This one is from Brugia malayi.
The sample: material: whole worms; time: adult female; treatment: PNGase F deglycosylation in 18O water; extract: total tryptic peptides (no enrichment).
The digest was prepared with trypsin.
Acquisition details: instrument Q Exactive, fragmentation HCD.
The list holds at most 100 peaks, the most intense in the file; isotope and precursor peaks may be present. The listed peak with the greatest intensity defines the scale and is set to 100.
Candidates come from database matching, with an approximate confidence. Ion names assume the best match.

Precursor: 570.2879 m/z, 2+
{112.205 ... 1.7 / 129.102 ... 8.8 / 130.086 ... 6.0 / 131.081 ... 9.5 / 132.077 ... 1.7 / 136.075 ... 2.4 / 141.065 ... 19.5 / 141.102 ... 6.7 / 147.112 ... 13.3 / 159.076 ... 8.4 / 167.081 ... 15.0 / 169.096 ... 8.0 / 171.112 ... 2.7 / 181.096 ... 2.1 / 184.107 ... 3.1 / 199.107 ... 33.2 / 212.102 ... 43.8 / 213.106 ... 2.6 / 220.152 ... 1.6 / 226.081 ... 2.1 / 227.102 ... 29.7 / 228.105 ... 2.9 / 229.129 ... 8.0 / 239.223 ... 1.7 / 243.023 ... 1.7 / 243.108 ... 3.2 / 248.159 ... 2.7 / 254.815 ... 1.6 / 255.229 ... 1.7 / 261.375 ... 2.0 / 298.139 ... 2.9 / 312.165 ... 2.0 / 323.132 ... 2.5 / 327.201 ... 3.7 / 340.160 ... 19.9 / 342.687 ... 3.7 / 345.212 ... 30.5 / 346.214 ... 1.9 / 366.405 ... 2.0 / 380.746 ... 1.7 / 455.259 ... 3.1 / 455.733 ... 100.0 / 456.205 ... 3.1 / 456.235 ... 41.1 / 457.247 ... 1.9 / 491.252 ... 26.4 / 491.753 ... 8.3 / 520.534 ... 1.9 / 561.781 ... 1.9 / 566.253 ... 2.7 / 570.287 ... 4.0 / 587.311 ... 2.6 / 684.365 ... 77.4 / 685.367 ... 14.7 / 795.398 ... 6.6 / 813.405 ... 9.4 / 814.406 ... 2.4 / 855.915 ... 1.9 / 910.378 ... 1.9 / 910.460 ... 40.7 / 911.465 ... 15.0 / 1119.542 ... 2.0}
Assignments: 147.112 y1 +K; 248.159 y2 +T; 345.212 y3 +P; 587.311 y5 +NQ; 684.365 y6 +P; 342.687 y6^2; 813.405 y7 +E; 910.460 y8 +P; 455.733 y8^2; 491.252 y9^2 +A; 159.076 b2 +AS; 456.205 b5 +APE; 129.102 y1-18; 130.086 y1-17; 327.201 y3-18; 455.259 y4-18; 795.398 y7-18; 141.065 b2-18; 212.102 b3-18; 131.081 a2; 570.287 p^2; 141.102 internal-AP-28; 169.096 internal-AP; 171.112 internal-PT-28; 181.096 internal-PT-18; 199.107 internal-PT; 227.102 internal-PE; 243.108 internal-NQ; 298.139 internal-APE; 340.160 internal-PNQ; 566.253 internal-PEPNQ; 213.106 b3-18 iso1; 228.105 internal-PE iso1; 346.214 y3 iso1; 456.235 y8^2 iso1; 491.753 y9^2 iso1; 685.367 y6 iso1; 814.406 y7 iso1; 911.465 y8 iso1
Peptide: ASAPEPNQPTK
Estimated probability: 99%
PTMs: none
Elemental formula: C48H78N14O18
Calculated monoisotopic mass: 1138.5619 Da
Error: -0.5 ppm
Backbone bonds with an ion: 8 of 10
Protein match: BMA-NAP-1 (Bma-nap-1, A0A0K0J8P5)
Residues: 107-117
Species: Brugia malayi
Precursor neutral mass: 1138.561 Da